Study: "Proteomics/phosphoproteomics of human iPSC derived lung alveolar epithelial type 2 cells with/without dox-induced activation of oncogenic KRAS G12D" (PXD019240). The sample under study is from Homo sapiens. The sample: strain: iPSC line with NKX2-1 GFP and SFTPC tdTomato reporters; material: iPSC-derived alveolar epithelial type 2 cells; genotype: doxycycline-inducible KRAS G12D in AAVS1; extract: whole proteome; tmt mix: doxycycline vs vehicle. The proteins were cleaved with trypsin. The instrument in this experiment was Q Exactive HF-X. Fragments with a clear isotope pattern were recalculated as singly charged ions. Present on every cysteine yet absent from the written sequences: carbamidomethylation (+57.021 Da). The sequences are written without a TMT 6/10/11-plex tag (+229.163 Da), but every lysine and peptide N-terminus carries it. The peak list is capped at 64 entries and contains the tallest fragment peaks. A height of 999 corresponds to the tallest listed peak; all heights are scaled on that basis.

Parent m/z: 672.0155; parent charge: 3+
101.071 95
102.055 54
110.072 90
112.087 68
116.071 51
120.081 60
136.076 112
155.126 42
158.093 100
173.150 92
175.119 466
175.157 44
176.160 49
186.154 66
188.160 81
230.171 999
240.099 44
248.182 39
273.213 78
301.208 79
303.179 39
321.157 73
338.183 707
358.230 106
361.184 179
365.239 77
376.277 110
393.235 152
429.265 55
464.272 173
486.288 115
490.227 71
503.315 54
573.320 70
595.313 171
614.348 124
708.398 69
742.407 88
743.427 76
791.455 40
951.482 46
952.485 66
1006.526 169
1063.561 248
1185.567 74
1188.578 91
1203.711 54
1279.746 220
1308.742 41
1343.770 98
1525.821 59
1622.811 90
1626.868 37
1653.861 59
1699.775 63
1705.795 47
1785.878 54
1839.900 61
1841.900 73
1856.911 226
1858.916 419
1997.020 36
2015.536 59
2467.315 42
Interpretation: YAMLQDKSEEGER
Confidence: confident, 99%
Elemental formula: C80[13C]8H142N20[15N]2O29S
Precursor error: +0.2 ppm
Share of listed intensity explained: 41%
Organism: Homo sapiens
Stretches of unproven order: Q5-D6, S8-E9, G11-E12
Peak assignments: imm. Q 101.071; imm. E 102.055; imm. R-NH3 112.087; imm. Y 136.076; y1-NH3 158.093; y1 175.119; whole tag 230.171; y3 361.184; a1 365.239; b1 393.235; b2 464.272; y4 490.227; b3 595.313; b4 708.398; b6 951.482; y7 1063.561; b7 1308.742; b10 1653.861